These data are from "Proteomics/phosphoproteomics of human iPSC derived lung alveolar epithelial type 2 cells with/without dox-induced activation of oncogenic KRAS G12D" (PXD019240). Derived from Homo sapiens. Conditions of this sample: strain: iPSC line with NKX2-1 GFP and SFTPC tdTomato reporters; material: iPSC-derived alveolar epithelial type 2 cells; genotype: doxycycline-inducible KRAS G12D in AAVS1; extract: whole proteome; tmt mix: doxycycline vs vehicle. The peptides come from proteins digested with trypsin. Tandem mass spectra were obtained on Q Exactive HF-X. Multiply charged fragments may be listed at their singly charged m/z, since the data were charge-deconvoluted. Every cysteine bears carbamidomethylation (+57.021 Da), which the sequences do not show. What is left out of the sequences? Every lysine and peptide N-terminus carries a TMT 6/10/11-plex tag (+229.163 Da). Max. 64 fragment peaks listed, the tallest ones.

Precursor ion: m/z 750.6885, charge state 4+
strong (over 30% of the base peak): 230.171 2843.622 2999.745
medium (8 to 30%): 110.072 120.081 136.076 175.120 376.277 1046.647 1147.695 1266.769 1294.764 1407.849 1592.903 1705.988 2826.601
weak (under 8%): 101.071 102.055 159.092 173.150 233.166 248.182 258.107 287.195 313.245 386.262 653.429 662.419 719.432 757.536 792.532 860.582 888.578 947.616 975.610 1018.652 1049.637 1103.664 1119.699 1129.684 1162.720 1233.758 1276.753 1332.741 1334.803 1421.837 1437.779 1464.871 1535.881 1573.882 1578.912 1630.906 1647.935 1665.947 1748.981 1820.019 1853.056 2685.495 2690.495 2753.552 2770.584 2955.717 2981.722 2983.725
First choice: GLKMSATFIGNSTAIQELFKR, probability 90%
Mods: only the fixed ones | Formula: C127[13C]12H230N31[15N]3O36S | Mass error: +0.1 ppm | Intensity explained: 73% | Order not fixed by the main ion series: L2-K3, Q16-E17, L18-K20
Labelled peaks: 101.071 Imm-Q, 102.055 Imm-E, 120.081 Imm-F, 175.120 y1, 230.171 intact tag, 258.107 internal QE, 287.195 b1, 662.419 y3-NH3, 757.536 b3, 792.532 y4, 860.582 a4, 888.578 b4, 947.616 a5, 975.610 b5, 1018.652 a6, 1046.647 b6, 1049.637 y6, 1119.699 a7, 1129.684 b7-H2O, 1147.695 b7, 1162.720 y7, 1233.758 y8, 1266.769 a8, 1276.753 b8-H2O, 1294.764 b8, 1334.803 y9, 1407.849 b9, 1421.837 y10, 1464.871 b10, 1535.881 y11, 1578.912 b11, 1592.903 y12, 1647.935 b12-H2O, 1665.947 b12, 1705.988 y13, 1748.981 b13-H2O, 1820.019 b14-H2O, 1853.056 y14, 2999.745 parent